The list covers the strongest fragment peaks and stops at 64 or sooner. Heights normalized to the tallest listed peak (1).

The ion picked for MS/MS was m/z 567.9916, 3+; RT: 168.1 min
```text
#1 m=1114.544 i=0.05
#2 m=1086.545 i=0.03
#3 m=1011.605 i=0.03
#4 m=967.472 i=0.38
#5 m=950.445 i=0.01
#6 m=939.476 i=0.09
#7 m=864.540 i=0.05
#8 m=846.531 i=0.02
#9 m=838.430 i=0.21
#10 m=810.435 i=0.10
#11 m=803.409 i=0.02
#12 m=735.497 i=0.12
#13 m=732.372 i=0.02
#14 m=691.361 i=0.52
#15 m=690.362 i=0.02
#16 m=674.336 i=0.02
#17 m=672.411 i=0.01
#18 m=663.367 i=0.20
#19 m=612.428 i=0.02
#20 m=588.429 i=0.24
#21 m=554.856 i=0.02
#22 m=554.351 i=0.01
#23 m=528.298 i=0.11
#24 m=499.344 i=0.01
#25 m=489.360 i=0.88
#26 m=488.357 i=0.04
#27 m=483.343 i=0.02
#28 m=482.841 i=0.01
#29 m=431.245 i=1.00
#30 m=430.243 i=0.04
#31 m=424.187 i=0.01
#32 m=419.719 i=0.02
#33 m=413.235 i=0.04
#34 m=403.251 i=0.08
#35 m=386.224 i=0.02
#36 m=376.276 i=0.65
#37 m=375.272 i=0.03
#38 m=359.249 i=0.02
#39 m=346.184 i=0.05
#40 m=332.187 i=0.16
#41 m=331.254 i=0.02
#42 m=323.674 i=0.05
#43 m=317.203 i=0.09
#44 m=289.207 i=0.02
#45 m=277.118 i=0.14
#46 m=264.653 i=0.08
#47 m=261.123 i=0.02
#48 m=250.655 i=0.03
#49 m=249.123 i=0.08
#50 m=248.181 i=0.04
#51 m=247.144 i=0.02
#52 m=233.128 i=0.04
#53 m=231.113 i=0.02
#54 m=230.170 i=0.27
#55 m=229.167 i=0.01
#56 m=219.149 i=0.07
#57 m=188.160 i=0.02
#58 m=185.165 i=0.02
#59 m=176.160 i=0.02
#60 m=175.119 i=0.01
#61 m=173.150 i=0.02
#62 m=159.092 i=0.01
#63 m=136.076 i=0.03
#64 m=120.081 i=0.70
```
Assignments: 376.276 [y1+ +K(+229.16)], 489.360 [y2+ +L], 588.429 [y3+ +V], 735.497 [y4+ +F], 864.540 [y5+ +E], 1011.605 [y6+ +F], 317.203 [b1+ +(+229.16)-S], 431.245 [b2+ +N], 528.298 [b3+ +P], 691.361 [b4+ +Y], 838.430 [b5+ +F], 967.472 [b6+ +E], 1114.544 [b7+ +F], 359.249 [y1-NH3+], 846.531 [y5-H2O+], 413.235 [b2-H2O+], 674.336 [b4-NH3+], 950.445 [b6-NH3+], 289.207 [a1+], 403.251 [a2+], 663.367 [a4+], 810.435 [a5+], 939.476 [a6+], 1086.545 [a7+], 219.149 [int(FV-CO)], 233.128 [int(PY-CO)], 247.144 [int(FV)], 249.123 [int(FE-CO)], 261.123 [int(PY)], 277.118 [int(FE)], 424.187 [int(FEF)], 120.081 [Imm-F], 136.076 [Imm-Y], 230.170 [whole tag]
Possible sequences: {"(+229.16)-SNPYFEFVLK(+229.16)": 0.99}
Modifications: a TMT 6/10/11-plex tag on the N-terminus and a TMT 6/10/11-plex tag on K10 | Elemental formula: C77[13C]8H126N14[15N]2O20 | Protein match: Nuclear pore complex protein Nup133 (NUP133, Q8WUM0) | Measured neutral mass: 1700.953 Da | Order taken from the database: none

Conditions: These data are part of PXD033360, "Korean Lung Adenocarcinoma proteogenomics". The biological material was derived from Homo sapiens. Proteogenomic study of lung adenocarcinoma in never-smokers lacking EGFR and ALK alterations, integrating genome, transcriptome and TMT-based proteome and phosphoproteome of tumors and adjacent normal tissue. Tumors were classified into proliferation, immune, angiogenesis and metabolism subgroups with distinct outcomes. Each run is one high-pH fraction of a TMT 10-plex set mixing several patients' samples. Recorded for this sample: material: lung tissue; clinical group: never-smoker lung adenocarcinoma without EGFR or ALK alteration; extract: tryptic peptides, high-pH reversed-phase fraction, global proteome; fraction: 16. Enzyme: trypsin. Precursors were fragmented using HCD; instrument: Q Exactive.